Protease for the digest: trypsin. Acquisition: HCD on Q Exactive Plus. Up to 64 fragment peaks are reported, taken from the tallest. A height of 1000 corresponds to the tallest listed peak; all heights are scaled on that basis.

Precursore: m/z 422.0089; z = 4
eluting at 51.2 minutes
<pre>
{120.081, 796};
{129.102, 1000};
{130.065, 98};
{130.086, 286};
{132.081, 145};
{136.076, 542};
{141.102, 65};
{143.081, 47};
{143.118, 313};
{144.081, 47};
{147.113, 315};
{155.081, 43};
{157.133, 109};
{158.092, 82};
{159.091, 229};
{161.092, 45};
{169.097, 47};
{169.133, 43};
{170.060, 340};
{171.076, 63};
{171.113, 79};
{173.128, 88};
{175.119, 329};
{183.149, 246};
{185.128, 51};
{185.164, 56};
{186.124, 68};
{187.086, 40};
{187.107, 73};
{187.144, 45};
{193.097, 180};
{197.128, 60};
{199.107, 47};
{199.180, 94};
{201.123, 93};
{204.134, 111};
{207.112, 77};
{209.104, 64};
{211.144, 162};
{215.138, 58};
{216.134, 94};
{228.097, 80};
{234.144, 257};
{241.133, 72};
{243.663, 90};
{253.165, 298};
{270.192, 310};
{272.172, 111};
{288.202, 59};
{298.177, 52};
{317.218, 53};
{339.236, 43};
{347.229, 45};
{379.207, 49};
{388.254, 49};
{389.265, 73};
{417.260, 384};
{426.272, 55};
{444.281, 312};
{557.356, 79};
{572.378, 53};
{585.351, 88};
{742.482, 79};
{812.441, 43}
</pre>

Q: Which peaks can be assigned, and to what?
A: y1-18 (129.102), imm F (120.081), b3 (417.260), y1 (147.113), y4 (444.281), b2 (270.192), b2-17 (253.165), y1-17 (130.086), y2 (234.144), y2-18 (216.134), b5 (585.351), a5 (557.356), y7 (742.482), a3 (389.265), y4-18 (426.272), y5 (572.378), internal PIS (298.177), y3 (347.229), internal IKP (339.236), b8-18 (812.441)

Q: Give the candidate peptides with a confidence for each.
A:
1. IRFPATSGIGIKPISK, 0.99